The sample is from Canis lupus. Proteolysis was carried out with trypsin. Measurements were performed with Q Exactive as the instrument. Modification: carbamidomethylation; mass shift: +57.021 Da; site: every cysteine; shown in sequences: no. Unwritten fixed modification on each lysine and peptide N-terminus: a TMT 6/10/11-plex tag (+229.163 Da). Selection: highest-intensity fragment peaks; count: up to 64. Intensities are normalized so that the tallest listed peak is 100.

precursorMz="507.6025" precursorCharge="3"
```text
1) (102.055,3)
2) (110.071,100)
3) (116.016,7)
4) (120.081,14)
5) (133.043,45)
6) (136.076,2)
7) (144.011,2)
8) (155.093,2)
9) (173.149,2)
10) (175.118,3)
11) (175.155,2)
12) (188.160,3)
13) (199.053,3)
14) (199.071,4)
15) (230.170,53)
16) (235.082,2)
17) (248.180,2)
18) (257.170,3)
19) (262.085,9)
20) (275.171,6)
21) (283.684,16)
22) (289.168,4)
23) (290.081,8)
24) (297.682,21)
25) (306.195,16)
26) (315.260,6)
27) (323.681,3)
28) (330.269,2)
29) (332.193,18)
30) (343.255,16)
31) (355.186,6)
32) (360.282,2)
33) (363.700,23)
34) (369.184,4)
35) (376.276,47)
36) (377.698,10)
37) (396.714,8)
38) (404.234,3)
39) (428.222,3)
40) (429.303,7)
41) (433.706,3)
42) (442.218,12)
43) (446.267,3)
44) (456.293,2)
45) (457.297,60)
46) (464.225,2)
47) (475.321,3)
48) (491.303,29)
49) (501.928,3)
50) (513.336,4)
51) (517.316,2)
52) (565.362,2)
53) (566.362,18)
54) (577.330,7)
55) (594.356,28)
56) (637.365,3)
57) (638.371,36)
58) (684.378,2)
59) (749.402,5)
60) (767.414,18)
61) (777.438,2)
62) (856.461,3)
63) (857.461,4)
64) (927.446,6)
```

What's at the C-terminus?
Lysine, symbol K.

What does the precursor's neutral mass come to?
1519.786 Da [(m/z − 1.00728) × 3].

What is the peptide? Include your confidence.
INHCEFDK (confidence 99%)

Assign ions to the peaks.
H immonium (110.07); b2 (457.30); cleaved tag (230.17); y1 (376.28); C(cam) immonium (133.04); y3 (638.37); y2 (491.30); b3 (594.36); b3^2 (297.68); y4 (767.41); a3 (566.36); b1 (343.26); F immonium (120.08); b5^2 (442.22); b4^2 (377.70); int. CE-CO (262.09); int. CE (290.08); b3-NH3 (577.33); a2 (429.30); a1 (315.26); y5 (927.45); y4-H2O (749.40); b3-NH3^2 (289.17); b4-NH3^2 (369.18); b5-NH3^2 (433.71); prec-NH3^3 (501.93); E immonium (102.06); y5^2 (464.23)